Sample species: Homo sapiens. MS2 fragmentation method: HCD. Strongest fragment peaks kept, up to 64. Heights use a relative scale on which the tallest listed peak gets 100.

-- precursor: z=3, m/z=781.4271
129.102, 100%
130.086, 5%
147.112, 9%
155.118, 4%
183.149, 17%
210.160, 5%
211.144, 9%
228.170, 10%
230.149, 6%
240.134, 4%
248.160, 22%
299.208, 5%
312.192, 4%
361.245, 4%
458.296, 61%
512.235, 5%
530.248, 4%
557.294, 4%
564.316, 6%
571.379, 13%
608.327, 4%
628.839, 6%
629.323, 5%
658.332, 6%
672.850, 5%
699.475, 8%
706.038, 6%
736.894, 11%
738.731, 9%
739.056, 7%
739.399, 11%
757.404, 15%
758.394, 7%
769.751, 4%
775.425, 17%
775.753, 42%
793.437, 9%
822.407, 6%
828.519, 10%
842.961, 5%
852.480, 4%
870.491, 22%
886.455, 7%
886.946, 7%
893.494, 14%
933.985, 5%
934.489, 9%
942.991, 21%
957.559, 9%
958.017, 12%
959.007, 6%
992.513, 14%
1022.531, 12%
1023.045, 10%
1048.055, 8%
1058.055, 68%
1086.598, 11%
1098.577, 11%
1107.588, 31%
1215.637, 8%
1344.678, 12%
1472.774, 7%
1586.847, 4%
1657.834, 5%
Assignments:
m/z 129.10: y1-18
m/z 130.09: y1-17
m/z 147.11: y1
m/z 210.16: b2-18
m/z 211.14: b2-17
m/z 228.17: b2
m/z 230.15: y2-18
m/z 248.16: y2
m/z 299.21: b3
m/z 312.19: PLT internal
m/z 361.25: y3
m/z 458.30: y4
m/z 557.29: b5
m/z 564.32: b10^2
m/z 571.38: y5
m/z 608.33: y10^2
m/z 628.84: b11^2
m/z 658.33: b6
m/z 672.85: y11^2
m/z 699.48: y6
m/z 736.89: y12^2
m/z 738.73: y19^3
m/z 739.40: b7-18
m/z 757.40: b7
m/z 775.43: parent-18^3
m/z 775.75: parent-17^3
m/z 793.44: y13^2
m/z 822.41: b14^2
m/z 828.52: y7
m/z 842.96: y14^2
m/z 852.48: b8-18
m/z 870.49: b8
m/z 886.46: b15^2
m/z 893.49: y15^2
m/z 933.99: b16-18^2
m/z 934.49: b16-17^2
m/z 942.99: b16^2
m/z 957.56: y8
m/z 958.02: y16^2
m/z 1022.53: y17^2
m/z 1048.06: b18^2
m/z 1058.06: y18^2
m/z 1086.60: y9
m/z 1098.58: b19^2
m/z 1107.59: y19^2
m/z 1215.64: y10
m/z 1344.68: y11
m/z 1472.77: y12
Hits:
- KVAEETVIKEEEEEKLPLTK (0.99)
Modifications: none | Monoisotopic mass: 2341.2628 Da | Precursor error: -1.4 ppm | Intensity explained: 87% | Cleavages seen: 19 of 19